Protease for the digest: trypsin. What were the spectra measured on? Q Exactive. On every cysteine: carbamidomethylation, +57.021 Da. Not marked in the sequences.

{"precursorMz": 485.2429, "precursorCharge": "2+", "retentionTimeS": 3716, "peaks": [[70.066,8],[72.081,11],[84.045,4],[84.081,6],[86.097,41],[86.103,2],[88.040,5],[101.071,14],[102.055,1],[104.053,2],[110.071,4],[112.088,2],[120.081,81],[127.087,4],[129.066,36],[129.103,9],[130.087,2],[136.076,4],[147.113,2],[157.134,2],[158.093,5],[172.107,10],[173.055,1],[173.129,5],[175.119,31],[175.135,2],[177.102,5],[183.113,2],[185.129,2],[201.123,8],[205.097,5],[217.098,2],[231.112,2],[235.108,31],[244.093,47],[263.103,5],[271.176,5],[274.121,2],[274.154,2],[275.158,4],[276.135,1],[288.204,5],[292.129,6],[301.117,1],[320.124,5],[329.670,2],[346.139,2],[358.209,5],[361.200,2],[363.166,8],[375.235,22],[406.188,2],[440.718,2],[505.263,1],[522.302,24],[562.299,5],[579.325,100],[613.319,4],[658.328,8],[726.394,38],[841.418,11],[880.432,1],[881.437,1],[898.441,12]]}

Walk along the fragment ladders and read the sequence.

Taking the precursor at m/z 485.2429 with its charge of 2+, we get a neutral mass of 968.471 Da.

From a start of water plus a proton (19.018), the y ions read from the C-terminal end:
y1 175.119: +156.101 = R
y2 288.204: +113.085 = L/I
y3 375.235: +87.031 = S
y4 522.302: +147.067 = F
y5 579.325: +57.023 = G
y6 726.394: +147.069 = F
y7 841.418: +115.024 = D
y8 898.441: +57.023 = G
From the last y ion to the whole peptide (MH+): 71.04 = A

Stepping through the b ions from the N-terminus, beginning from a proton (1.007):
b(n) 129.066: +128.059 = perhaps Q, or A + G (order unknown)
b(n) 244.093: +115.027 = D

The peptide that matches is AGDFGFSLR, with a calculated mass of 968.472 Da. Telling L from I takes more than these masses.

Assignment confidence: 0.99
Fragment matches:
  86.097 imm(L/I)
  88.040 imm(D)
  101.071 a2
  112.088 imm(R-NH3)
  120.081 imm(F)
  129.066 b2
  158.093 y1-NH3
  173.055 internal GD
  173.129 internal SL-CO
  175.119 y1
  177.102 internal FG-CO
  183.113 internal SL-H2O
  201.123 internal SL
  205.097 internal FG
  217.098 internal FS-H2O
  235.108 internal FS
  244.093 b3
  263.103 internal DF
  271.176 y2-NH3
  274.121 internal GFS-H2O
  288.204 y2
  292.129 internal GFS
  320.124 internal GDF
  358.209 y3-NH3
  375.235 y3
  440.718 y8-H2O++
  522.302 y4
  562.299 y5-NH3
  579.325 y5
  726.394 y6
  841.418 y7
  880.432 y8-H2O
  881.437 y8-H2O isotope
  898.441 y8